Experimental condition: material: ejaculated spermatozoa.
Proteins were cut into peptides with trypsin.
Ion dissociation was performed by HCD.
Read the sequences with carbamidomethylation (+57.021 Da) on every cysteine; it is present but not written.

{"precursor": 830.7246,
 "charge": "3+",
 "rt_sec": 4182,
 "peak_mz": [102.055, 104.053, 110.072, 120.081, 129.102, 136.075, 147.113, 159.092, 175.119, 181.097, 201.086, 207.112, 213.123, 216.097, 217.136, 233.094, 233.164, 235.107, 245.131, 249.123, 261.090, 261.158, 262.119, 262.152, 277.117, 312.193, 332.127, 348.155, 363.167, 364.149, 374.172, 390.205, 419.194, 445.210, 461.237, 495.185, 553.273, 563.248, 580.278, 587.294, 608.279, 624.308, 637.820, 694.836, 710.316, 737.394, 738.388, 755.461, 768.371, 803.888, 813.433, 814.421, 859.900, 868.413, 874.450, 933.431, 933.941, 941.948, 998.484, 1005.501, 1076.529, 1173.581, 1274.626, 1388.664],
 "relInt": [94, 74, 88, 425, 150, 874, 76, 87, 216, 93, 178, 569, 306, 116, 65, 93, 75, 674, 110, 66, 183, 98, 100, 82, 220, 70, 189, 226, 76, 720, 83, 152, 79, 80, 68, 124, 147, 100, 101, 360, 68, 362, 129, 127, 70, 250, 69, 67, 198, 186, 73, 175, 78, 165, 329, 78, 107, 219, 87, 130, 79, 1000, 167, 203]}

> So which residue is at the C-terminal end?
Arginine (R).

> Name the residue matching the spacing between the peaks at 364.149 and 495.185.
Observed 131.036, residue mass 131.040, matched to methionine (M).

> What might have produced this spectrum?
YAEMLFEAFNTPAMHIAYQSR
Chance of being right: 99%

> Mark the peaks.
immonium E 102.055; immonium M 104.053; immonium H 110.072; immonium F 120.081; immonium Y 136.075; y1 175.119; internal AE 201.086; a2 207.112; internal NT 216.097; internal ML-CO 217.136; internal EM-CO 233.094; internal LF-CO 233.164; b2 235.107; internal ML 245.131; internal FE-CO 249.123; internal EM 261.090; internal LF 261.158; internal FN 262.119; y2 262.152; internal FE 277.117; internal AEM 332.127; internal FEA 348.155; internal FNT 363.167; b3 364.149; internal EML 374.172; y3 390.205; internal AEML 445.210; internal LFEA 461.237; b4 495.185; y4 553.273; a5 580.278; y10 2+ 587.294; b5 608.279; y5 624.308; y11 2+ 637.820; y12 2+ 694.836; y6 737.394; y13 2+ 768.371; y14 2+ 803.888; y15-NH3 2+ 859.900; y15 2+ 868.413; y7 874.450; y16-NH3 2+ 933.431; b16 2+ 933.941; y16 2+ 941.948; y17 2+ 998.484; y8 1005.501; y9 1076.529; y10 1173.581; y11 1274.626; y12 1388.664

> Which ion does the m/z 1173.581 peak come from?
Assignment for m/z 1173.581: y10, i.e. the last 10 residues (PAMHIAYQSR), charge 1+.

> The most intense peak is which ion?
The peak at m/z 1173.581 is assigned to y10, which represents the last 10 residues (PAMHIAYQSR), charge 1+.

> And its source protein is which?
Actin-like protein 7A (ACTL7A, Q9Y615), residues 183 to 203.

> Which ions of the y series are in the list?
y1, y2, y3, y4, y5, y6, y7, y8, y9, y10, y11, y12, y13, y14, y15, y16 and y17.